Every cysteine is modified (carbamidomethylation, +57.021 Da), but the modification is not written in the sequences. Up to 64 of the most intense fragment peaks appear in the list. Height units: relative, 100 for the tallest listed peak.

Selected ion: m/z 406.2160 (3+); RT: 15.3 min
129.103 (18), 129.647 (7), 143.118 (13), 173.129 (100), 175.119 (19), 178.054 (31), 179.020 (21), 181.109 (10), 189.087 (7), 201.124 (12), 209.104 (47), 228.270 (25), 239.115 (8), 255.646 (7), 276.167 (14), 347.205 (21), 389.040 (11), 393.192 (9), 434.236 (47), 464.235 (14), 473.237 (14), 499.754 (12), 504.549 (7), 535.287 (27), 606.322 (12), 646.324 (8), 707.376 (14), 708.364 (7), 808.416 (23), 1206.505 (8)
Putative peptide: TVAHTTATSATR (firm)
Modifications: none
Formula: C49H85N17O19
Mass error: +4.4 ppm
Intensity explained: 70%
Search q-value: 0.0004
Order taken from the database: T1-V2
Peak identities:
175.119 → y1
276.167 → y2
347.205 → y3
434.236 → y4
535.287 → y5
606.322 → y6
707.376 → y7
808.416 → y8
473.237 → y9 2+
201.124 → b2
464.235 → y9-H2O 2+
499.754 → y10-H2O 2+
173.129 → a2
181.109 → internal-AH-CO
189.087 → internal-TS
209.104 → internal-AH
239.115 → internal-HT

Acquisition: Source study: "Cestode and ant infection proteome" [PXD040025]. organism=Temnothorax nylanderi. Digest: trypsin. The mass spectrometer used was Q Exactive HF, with HCD as the fragmentation method.